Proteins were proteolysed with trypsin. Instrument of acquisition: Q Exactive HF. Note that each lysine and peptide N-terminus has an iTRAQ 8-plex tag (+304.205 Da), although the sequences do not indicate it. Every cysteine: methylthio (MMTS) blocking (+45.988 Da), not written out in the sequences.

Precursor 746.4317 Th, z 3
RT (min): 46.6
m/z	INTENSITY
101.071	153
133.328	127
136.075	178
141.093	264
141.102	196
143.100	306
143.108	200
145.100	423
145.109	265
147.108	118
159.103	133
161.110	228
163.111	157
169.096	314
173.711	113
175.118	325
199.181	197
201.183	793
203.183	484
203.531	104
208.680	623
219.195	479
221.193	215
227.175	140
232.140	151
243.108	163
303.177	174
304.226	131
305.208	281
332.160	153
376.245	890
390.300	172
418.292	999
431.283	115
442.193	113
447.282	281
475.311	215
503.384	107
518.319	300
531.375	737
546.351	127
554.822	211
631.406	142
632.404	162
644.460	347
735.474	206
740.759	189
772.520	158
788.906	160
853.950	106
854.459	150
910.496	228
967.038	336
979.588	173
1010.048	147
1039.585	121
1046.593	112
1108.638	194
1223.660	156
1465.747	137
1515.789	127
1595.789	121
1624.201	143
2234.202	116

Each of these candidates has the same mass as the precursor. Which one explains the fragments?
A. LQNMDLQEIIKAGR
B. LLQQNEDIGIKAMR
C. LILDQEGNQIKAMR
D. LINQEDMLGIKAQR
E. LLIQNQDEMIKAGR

The answer is E. Matched b and y fragment ions: 7 for A, 6 for B, 6 for C, 6 for D and 15 for E.

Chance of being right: 0.99
Peak labels: [(101.071, "Imm-Q"), (175.118, "y1"), (232.140, "y2"), (303.177, "y3"), (305.208, "tag ion"), (390.300, "a1"), (418.292, "b1"), (503.384, "a2"), (531.375, "b2"), (554.822, "y7^2"), (644.460, "b3"), (735.474, "y4"), (740.759, "p-17^3"), (772.520, "b4"), (788.906, "y11-17^2"), (853.950, "y12^2"), (854.459, "y12^2 iso1"), (910.496, "y13^2"), (979.588, "y6"), (1108.638, "y7"), (1223.660, "y8"), (1465.747, "y10")]